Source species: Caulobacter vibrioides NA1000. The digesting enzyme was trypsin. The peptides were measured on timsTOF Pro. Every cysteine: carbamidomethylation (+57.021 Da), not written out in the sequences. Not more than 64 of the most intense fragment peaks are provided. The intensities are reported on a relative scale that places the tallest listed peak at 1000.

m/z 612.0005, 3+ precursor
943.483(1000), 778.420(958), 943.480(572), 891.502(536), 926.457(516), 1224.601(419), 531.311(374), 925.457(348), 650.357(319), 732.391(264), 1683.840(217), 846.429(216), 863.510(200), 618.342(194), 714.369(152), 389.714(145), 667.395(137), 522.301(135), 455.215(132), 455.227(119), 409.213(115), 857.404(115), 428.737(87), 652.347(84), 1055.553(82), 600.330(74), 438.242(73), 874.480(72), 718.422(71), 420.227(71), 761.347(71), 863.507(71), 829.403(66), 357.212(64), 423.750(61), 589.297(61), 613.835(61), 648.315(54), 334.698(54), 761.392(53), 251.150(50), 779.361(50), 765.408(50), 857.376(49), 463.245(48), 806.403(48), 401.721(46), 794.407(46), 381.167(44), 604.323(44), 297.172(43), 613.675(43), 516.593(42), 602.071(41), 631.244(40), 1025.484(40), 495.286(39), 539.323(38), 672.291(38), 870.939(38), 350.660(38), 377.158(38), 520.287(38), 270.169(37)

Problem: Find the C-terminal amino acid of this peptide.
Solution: Lysine (K).

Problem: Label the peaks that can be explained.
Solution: 531.31 is y5, 618.34 is y6 +S, 732.39 is y7 +N, 846.43 is y8 +N, 943.48 is y9 +P, 409.21 is b4, 522.30 is b5 +L, 650.36 is b6 +Q, 778.42 is b7 +Q, 389.71 is b7^2, 891.50 is b8 +L, 652.35 is b12^2, 600.33 is y6-18, 714.37 is y7-18, 829.40 is y8-17, 925.46 is y9-18, 926.46 is y9-17, 463.25 is y9-18^2, 761.39 is b7-17, 874.48 is b8-17, 863.51 is a8, 251.15 is internal IH

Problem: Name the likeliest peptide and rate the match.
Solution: GTIHLQQLPNNSPSSLK [confident, 99%]

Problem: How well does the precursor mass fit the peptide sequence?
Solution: Taking 611.9988 as the calculated m/z, the error equals +2.8 ppm.

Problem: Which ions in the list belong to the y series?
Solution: y5, y6, y7, y8 and y9.